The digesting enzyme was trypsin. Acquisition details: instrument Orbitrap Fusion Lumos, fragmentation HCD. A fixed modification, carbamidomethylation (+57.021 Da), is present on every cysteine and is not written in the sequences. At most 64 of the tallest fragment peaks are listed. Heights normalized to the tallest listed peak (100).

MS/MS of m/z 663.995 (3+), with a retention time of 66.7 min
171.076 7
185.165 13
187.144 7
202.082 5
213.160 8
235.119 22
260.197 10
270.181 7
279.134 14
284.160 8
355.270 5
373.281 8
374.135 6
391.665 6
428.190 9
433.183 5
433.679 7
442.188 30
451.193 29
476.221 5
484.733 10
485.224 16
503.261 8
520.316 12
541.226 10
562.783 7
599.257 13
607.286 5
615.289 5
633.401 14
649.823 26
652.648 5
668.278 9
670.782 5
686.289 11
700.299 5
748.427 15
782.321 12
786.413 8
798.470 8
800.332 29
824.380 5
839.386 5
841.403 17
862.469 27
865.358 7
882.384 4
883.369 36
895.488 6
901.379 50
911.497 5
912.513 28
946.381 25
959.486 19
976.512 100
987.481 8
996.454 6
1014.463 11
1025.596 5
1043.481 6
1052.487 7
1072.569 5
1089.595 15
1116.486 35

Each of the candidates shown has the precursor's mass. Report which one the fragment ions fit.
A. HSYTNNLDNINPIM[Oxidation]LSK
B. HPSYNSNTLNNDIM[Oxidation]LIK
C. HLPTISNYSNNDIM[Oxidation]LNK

Result: B, HPSYNSNTLNNDIM[Oxidation]LIK. b and y ions matched in the spectrum: 0 for A, 16 for B and 0 for C.

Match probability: 0.99
Peak assignments:
m/z 976.512: y8
m/z 901.379: b8
m/z 883.369: b8-H2O
m/z 442.188: b8-H2O++
m/z 800.332: b7
m/z 451.193: b8++
m/z 912.513: y8-CH4SO
m/z 862.469: y7
m/z 235.119: b2
m/z 959.486: y8-NH3
m/z 1089.595: y9
m/z 748.427: y6
m/z 633.401: y5
m/z 599.257: b5
m/z 782.321: b7-H2O
m/z 520.316: y4
m/z 686.289: b6
m/z 1014.463: b9
m/z 260.197: y2
m/z 668.278: b6-H2O
m/z 373.281: y3
m/z 798.470: y7-CH4SO
m/z 187.144: y3++
m/z 391.665: b7-H2O++
m/z 996.454: b9-H2O
m/z 670.782: b12-NH3++
m/z 355.270: y3-H2O
m/z 1025.596: y9-CH4SO
m/z 1072.569: y9-NH3
m/z 202.082: NS internal